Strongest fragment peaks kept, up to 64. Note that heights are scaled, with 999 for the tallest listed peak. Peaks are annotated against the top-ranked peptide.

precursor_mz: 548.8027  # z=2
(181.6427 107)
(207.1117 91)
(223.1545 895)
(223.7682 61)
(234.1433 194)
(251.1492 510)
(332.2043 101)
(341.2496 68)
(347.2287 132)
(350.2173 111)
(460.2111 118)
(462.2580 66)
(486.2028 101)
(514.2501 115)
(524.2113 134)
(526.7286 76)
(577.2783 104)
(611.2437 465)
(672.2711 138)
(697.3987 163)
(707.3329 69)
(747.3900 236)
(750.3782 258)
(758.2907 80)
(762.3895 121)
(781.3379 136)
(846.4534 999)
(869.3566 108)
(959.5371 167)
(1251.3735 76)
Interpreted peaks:
223.1545  a2
234.1433  y2
251.1492  b2
332.2043  b3-H2O
347.2287  y3
350.2173  b3
462.2580  y4
577.2783  y5
747.3900  y7
750.3782  b7
846.4534  y8
959.5371  y9
Sequence: HIVAVDDISK
Confidence: very strong
Modifications: none
Elemental formula: C48H81N13O16
Explained intensity: 63%
Species: Saccharomyces cerevisiae
Stretches of unproven order: A4-V5, S9-K10

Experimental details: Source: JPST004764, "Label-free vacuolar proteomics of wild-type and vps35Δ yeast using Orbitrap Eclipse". The sample was sourced from Saccharomyces cerevisiae. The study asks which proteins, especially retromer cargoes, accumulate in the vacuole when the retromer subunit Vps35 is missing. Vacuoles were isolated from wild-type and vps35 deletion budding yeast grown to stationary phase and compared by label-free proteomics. Sample details: strain: BY4741; material: isolated vacuoles; genotype: vps35 deletion; time: stationary phase. Digest: trypsin. The instrument was Orbitrap Eclipse, and the fragmentation method was HCD.